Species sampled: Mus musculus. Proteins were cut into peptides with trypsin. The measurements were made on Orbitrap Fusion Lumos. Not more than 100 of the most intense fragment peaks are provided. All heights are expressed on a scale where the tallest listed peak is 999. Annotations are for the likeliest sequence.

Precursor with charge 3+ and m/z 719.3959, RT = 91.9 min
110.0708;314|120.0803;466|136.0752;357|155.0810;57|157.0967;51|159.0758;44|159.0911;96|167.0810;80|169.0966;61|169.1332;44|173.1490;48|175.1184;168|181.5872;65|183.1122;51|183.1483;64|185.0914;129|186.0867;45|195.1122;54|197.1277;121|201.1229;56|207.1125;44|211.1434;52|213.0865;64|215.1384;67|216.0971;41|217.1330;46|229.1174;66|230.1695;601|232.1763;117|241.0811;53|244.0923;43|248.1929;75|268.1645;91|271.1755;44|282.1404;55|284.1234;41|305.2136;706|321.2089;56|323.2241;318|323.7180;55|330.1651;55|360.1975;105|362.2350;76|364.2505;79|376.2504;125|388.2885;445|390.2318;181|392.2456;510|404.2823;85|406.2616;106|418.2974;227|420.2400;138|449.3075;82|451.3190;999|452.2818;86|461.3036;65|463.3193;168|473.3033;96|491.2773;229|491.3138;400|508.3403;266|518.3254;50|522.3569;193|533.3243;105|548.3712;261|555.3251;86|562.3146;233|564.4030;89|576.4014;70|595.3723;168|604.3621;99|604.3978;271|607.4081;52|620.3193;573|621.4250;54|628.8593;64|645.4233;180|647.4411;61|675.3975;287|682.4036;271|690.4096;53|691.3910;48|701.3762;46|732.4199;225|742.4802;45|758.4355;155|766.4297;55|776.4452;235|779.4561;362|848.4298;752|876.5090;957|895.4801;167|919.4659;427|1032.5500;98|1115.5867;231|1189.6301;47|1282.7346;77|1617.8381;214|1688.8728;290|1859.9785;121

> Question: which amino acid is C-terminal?
It is lysine (K).

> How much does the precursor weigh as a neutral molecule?
Computed: 2155.166 Da. Method: (m/z − 1.00728) × 3.

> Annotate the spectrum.
451.3190 y1 +K[+304.2071], 508.3403 y2 +G, 595.3723 y3 +S, 682.4036 y4 +S, 779.4561 y5 +P, 390.2318 y5^2, 876.5090 y6 +P, 376.2504 b1 +[+304.2071]-A, 491.2773 b2 +D, 620.3193 b3 +E, 848.4298 b5 +VE, 919.4659 b6 +A, 1032.5500 b7 +L, 491.3138 y2-NH3, 701.3762 b4-H2O, 1115.5867 b8-H2O, 120.0803 Imm-F, 305.2136 intact tag

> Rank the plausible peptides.
[+304.2071]-ADEVEALTFPPSSGK[+304.2071]
Confidence: high, 99%

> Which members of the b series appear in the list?
b1, b2, b3, b5, b6 and b7.

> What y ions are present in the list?
y1, y2, y3, y4, y5 and y6.

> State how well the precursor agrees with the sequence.
Theoretical m/z = 719.3959, thus error = 0.0 ppm.